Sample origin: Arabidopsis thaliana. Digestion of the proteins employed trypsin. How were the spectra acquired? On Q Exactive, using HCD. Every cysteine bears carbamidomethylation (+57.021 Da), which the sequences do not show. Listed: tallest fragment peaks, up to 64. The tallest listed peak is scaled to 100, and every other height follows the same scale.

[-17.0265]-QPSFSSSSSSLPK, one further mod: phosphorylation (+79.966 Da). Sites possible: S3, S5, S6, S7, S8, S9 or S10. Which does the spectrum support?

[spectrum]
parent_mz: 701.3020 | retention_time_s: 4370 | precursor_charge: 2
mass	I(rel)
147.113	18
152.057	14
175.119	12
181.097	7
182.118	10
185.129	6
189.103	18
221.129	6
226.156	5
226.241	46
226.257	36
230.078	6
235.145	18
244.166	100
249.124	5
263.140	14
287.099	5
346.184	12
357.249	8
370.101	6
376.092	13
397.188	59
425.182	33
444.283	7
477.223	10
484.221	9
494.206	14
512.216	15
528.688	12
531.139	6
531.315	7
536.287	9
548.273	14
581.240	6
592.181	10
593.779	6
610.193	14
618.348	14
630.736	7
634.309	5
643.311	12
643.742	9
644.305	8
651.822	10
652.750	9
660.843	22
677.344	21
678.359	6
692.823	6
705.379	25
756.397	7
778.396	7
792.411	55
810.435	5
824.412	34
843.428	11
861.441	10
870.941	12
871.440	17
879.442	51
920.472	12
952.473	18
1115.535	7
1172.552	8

The residue carrying it is S3: [-17.0265]-QPS[+79.9663]FSSSSSSLPK. Compatible with b3 at 376.092 and y9 at 879.442: S3. Not compatible: S5. The signal assigned to b5 at 610.193, y8 at 792.411 and y9 at 879.442 is compatible with S3 and not with S6. The signal assigned to y7 at 705.379, y8 at 792.411 and y9 at 879.442 is compatible with S3 and not with S7.

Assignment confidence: firm, 99%
Assigned peaks: 147.113 is y1, 244.166 is y2, 357.249 is y3, 444.283 is y4, 531.315 is y5, 618.348 is y6, 705.379 is y7, 792.411 is y8, 879.442 is y9, 376.092 is b3, 610.193 is b5, 226.156 is y2-H2O, 861.441 is y9-H2O, 548.273 is y11-H3PO4 2+, 425.182 is b4-H3PO4, 512.216 is b5-H3PO4, 592.181 is b5-H2O, 181.097 is a2